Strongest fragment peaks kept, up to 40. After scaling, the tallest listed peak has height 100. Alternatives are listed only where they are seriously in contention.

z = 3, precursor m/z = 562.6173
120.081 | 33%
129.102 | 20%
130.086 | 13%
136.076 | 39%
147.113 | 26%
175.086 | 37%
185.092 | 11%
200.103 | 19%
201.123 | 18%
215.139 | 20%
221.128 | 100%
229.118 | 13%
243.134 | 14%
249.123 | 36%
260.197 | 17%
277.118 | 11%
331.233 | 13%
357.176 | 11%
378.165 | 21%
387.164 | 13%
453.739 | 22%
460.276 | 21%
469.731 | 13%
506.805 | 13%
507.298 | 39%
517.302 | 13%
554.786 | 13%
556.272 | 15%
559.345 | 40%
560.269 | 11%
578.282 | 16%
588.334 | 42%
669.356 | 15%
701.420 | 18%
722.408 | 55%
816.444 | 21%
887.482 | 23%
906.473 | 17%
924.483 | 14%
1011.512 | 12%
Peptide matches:
1. TFELSPSW[Oxidation]YVEALK	90%
Modifications: oxidation on W8
Formula: C80H116N16O24
Share of listed intensity explained: 70%
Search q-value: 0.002
Order not shown by the fragments: T1-F2, L4-S5
Marked peaks:
120.081 | 33% = F immonium
129.102 | 20% = y1-H2O
130.086 | 13% = y1-NH3
136.076 | 39% = Y immonium
147.113 | 26% = y1
175.086 | 37% = ?
185.092 | 11% = int SP
200.103 | 19% = ?
201.123 | 18% = int LS
215.139 | 20% = int EL-CO
221.128 | 100% = a2
229.118 | 13% = int VE
243.134 | 14% = int EL
249.123 | 36% = b2
260.197 | 17% = y2
277.118 | 11% = int FE
331.233 | 13% = y3
357.176 | 11% = ?
378.165 | 21% = b3
387.164 | 13% = int PSW[Oxidation]
453.739 | 22% = y7-H2O++
460.276 | 21% = y4
469.731 | 13% = ?
506.805 | 13% = ?
507.298 | 39% = ?
517.302 | 13% = ?
554.786 | 13% = y9++
556.272 | 15% = ?
559.345 | 40% = y5
560.269 | 11% = b5-H2O
578.282 | 16% = b5
588.334 | 42% = ?
669.356 | 15% = ?
701.420 | 18% = ?
722.408 | 55% = y6
816.444 | 21% = ?
887.482 | 23% = ?
906.473 | 17% = y7-H2O
924.483 | 14% = y7
1011.512 | 12% = y8

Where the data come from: Experimental condition: organism: Synechococcus; treatment: cyanophage infection. The peptides come from proteins digested with trypsin. Instrument used: Q Exactive. Fragmentation used: HCD.